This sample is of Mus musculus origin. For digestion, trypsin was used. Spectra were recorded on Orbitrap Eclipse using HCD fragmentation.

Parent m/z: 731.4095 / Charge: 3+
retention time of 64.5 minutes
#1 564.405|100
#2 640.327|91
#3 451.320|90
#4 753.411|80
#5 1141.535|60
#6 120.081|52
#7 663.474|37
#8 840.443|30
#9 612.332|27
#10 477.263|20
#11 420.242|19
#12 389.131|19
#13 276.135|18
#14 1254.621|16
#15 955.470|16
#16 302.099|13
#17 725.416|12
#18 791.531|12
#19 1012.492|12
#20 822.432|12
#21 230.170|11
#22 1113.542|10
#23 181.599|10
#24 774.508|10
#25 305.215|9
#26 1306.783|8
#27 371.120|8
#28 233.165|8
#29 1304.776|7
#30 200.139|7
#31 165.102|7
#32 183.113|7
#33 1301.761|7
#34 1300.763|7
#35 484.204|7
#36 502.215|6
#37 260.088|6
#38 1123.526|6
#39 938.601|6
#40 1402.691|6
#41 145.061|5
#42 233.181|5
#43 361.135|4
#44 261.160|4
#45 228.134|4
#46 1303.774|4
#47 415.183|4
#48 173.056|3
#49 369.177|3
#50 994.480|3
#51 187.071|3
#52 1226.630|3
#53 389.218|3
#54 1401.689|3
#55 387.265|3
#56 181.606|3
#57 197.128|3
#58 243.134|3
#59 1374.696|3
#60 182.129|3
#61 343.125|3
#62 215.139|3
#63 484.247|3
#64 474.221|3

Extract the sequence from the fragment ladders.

A neutral mass of 2191.207 Da follows from the precursor at m/z 731.4095 with charge 3+.

y series, read from the C-terminus, beginning at water plus a proton (19.018):
y1 451.320: +432.302 = K(+304.21)
y2 564.405: +113.085 = L/I
y3 663.474: +99.069 = V
y4 791.531: +128.057 = Q
y5 938.601: +147.070 = F
MH+ exceeds the last y ion by 1253.61, corresponding to residues left unassigned

b ladder, starting at 1.007 for a proton, read from the N-terminus:
b1 420.242: +419.235 = D with the terminal +304.21
b2 477.263: +57.021 = G
b3 640.327: +163.064 = Y
b4 753.411: +113.084 = L/I
b5 840.443: +87.032 = S
b6 955.470: +115.027 = perhaps D
b7 1012.492: +57.022 = G
b8 1141.535: +129.043 = E
b9 1254.621: +113.086 = L/I
b10 1401.689: +147.068 = F

Combined: (+304.21)-DGYLS{115.027}GELFQVLK(+304.21). These steps give only the mass of each gap. Mass does not tell L from I, so L stands for either.

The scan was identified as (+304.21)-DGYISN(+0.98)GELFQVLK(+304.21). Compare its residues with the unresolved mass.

Gap 115.027 -> N(+0.98) (115.027)
Peptide mass: 2191.202 Da (calculated).

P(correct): 99%
Fragment annotation: 120.08: F immonium, 145.06: internal N(+0.98)G-CO, 173.06: internal N(+0.98)G, 187.07: internal GE, 200.14: internal QV-CO, 215.14: internal EL-CO, 228.13: internal QV, 233.17: internal LF-CO, 243.13: internal EL, 260.09: internal SN(+0.98)G, 261.16: internal LF, 276.14: internal FQ, 302.10: internal N(+0.98)GE, 305.22: whole tag, 389.13: internal SN(+0.98)GE, 389.22: internal LFQ, 415.18: internal N(+0.98)GEL, 420.24: b1, 451.32: y1, 477.26: b2, 564.41: y2, 612.33: a3, 640.33: b3, 663.47: y3, 725.42: a4, 753.41: b4, 774.51: y4-NH3, 791.53: y4, 822.43: b5-H2O, 840.44: b5, 938.60: y5, 955.47: b6, 994.48: b7-H2O, 1012.49: b7, 1113.54: a8, 1123.53: b8-H2O, 1141.54: b8, 1226.63: a9, 1254.62: b9, 1401.69: b10